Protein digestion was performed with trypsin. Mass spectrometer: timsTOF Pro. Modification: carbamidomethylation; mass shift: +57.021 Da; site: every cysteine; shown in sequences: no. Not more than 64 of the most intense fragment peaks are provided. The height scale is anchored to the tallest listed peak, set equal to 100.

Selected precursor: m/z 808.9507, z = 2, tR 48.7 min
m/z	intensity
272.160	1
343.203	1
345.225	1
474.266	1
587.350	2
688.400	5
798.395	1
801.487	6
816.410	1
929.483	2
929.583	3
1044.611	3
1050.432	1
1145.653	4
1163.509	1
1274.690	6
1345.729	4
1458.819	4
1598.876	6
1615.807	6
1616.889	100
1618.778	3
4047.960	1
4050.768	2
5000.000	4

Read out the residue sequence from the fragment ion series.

Precursor neutral mass is 1615.887 Da (m/z 808.9507, charge state 2+).

Stepping through the y ions from the C-terminus, beginning from water plus a proton (19.018):
y 345.225: +326.207 = a gap of unknown composition
y 474.266: +129.041 = E
y 587.350: +113.084 = L/I
y 688.400: +101.050 = T
y 801.487: +113.087 = L/I
y 929.583: +128.096 = K
y 1044.611: +115.028 = D
y 1145.653: +101.042 = T
y 1274.690: +129.037 = E
y 1345.729: +71.039 = A
y 1458.819: +113.090 = L/I
MH+ minus the last y ion: 158.08 = a gap, perhaps A + S, or G + T

Reading the b ions from the N-terminus, with a proton (1.007) as the start:
b 272.160: +271.153 = a gap of unknown composition
b 343.203: +71.043 = A
b 816.410: +473.207 = a gap of unknown composition
b 929.483: +113.073 = L/I

That gives [gap 158.08]LAETDKLTLE[gap 326.207]; these steps do not settle the rest. Each L may be isoleucine.

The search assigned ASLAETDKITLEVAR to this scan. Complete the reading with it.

158.08 = AS (calculated 158.069)
326.207 = VAR (calculated 326.207)
Calculated mass 1615.878 Da; observed 1615.887 Da.

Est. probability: 99%
Marked peaks:
272.16	b3
343.20	b4
345.23	y3
474.27	y4
587.35	y5
688.40	y6
798.40	b8-H2O
801.49	y7
816.41	b8
929.48	b9
929.58	y8
1044.61	y9
1145.65	y10
1274.69	y11
1345.73	y12
1458.82	y13
1616.89	precursor